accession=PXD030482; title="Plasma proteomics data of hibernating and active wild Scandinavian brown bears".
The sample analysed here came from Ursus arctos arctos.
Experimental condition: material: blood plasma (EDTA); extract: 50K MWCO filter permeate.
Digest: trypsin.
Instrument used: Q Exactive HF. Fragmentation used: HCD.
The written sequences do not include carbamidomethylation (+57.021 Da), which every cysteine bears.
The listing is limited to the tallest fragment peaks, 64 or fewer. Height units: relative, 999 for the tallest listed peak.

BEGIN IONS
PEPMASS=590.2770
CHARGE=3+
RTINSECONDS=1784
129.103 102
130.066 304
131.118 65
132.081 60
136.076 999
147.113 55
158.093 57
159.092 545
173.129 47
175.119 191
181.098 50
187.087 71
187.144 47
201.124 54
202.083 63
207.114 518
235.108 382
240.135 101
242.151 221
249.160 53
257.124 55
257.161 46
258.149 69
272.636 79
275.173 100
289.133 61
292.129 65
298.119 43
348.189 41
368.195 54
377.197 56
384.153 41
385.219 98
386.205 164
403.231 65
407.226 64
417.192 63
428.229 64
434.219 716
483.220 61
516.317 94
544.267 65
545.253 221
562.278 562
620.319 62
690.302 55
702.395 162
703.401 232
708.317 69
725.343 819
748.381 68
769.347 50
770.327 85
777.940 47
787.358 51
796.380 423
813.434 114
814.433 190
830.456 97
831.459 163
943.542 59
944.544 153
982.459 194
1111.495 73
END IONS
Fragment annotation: 136.076 is immonium Y; 725.343 is y6; 434.219 is y4; 562.278 is y5; 159.092 is immonium W; 207.114 is internal AY-CO; 796.380 is y7; 235.108 is internal AY; 242.151 is internal LQ; 545.253 is y5-NH3; 982.459 is y8; 175.119 is y1; 386.205 is b4; 240.135 is b3-H2O; 770.327 is b8-NH3; 1111.495 is y9; 258.149 is b3; 708.317 is y6-NH3; 292.129 is internal YQ; 202.083 is internal NS; 417.192 is y4-NH3; 483.220 is b5-NH3; 289.133 is y2-NH3; 158.093 is y1-NH3; 377.197 is y3; 257.124 is internal QGA; 368.195 is b4-H2O; 201.124 is internal SL; 787.358 is b8; 769.347 is b8-H2O; 173.129 is internal SL-CO
Call: GSLQNSAEWAYQGAMR
ID confidence: very strong
Lower-ranked matches: n/a
Monoisotopic mass: 1767.7999 Da
Observed mass: 1767.809 Da
Residues the ladder does not order: G1-L3, N5-A7, A14-M15